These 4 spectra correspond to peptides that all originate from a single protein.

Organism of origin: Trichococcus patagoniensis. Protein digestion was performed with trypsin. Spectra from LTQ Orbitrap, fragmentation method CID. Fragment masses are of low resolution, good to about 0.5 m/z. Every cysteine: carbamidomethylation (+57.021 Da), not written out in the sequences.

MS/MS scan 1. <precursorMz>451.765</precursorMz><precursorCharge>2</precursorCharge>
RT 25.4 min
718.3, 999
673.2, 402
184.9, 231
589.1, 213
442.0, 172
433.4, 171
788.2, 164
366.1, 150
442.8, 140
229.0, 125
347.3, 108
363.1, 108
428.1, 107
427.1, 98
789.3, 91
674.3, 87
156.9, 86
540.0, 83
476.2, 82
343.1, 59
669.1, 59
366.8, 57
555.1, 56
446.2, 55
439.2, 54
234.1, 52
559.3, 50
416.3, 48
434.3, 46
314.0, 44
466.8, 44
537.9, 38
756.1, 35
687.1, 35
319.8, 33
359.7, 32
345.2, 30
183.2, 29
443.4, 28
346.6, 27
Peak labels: {"234.1": "y2+", "363.1": "y3+", "476.2": "y4+", "589.1": "y5+", "718.3": "y6+", "359.7": "y6++", "416.3": "y7++", "184.9": "b2+", "314.0": "b3+", "427.1": "b4+", "540.0": "b5+", "669.1": "b6+", "756.1": "b7+", "156.9": "a2+", "442.8": "precursor-H2O++"}
Peptide call: AIEILESK
Confidence in the match: 99%

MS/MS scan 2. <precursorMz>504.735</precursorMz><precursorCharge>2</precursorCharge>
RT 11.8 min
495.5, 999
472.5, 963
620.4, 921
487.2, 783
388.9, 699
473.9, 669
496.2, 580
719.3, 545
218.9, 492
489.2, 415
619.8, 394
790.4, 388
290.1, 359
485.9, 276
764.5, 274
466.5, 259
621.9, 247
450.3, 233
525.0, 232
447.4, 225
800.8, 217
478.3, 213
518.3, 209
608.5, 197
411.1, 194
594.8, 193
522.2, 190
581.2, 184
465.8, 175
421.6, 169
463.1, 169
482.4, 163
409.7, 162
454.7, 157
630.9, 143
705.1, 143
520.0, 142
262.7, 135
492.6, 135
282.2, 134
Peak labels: {"489.2": "y4+", "620.4": "y5+", "719.3": "y6+", "790.4": "y7+", "218.9": "b2+", "290.1": "b3+", "520.0": "b5+", "705.1": "b7+", "495.5": "precursor-H2O++"}
Peptide call: M[+15.9949]AAVMNAER
Confidence in the match: 99%

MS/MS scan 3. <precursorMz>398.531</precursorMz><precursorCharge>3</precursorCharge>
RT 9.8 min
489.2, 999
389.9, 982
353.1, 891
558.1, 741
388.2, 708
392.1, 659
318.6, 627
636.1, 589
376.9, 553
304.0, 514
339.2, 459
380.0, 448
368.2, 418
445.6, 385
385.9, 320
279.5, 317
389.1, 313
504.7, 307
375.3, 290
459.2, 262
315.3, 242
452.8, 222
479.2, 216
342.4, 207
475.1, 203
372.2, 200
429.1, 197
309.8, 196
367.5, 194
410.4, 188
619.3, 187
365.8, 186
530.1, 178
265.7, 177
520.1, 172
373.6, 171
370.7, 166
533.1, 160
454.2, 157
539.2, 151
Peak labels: {"304.0": "y2+", "489.2": "y4+", "636.1": "y5+", "318.6": "y5++", "368.2": "y6++", "504.7": "y9++", "388.2": "b4+", "459.2": "b5+", "279.5": "b6++", "353.1": "b7++", "410.4": "b8++", "445.6": "b9++"}
Peptide call: GKMAAVM[+15.9949]NAER
Confidence in the match: 99%

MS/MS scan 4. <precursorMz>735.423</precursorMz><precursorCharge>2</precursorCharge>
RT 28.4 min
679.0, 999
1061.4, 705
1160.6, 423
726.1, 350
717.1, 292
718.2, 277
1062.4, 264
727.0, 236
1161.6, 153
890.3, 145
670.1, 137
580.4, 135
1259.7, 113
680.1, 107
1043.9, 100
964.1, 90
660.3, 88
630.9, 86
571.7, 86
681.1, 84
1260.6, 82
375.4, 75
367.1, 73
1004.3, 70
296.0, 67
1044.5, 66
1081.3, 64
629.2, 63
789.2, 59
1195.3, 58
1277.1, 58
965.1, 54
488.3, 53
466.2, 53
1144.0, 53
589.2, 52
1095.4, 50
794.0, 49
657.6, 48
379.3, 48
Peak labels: {"488.3": "y4+", "589.2": "y5+", "660.3": "y6+", "789.2": "y7+", "890.3": "y8+", "1061.4": "y10+", "1160.6": "y11+", "1259.7": "y12+", "679.0": "y13++", "466.2": "b5+", "580.4": "b6+", "1095.4": "b11+", "1044.5": "y10-NH3+", "726.1": "precursor-H2O++", "1062.4": "y10+ M+1", "1161.6": "y11+ M+1", "1260.6": "y12+ M+1"}
Peptide call: IPVVGNTEATIVTR
Confidence in the match: 99%

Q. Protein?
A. Malonyl CoA-acyl carrier protein transacylase (C8U37_10976, A0A2T5IKG3).

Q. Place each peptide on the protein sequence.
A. GKMAAVMNAER (127-137), MAAVMNAER (129-137), AIEILESK (176-183), IPVVGNTEATIVTR (223-236).

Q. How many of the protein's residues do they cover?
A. 11% of the sequence (33 out of 308 residues).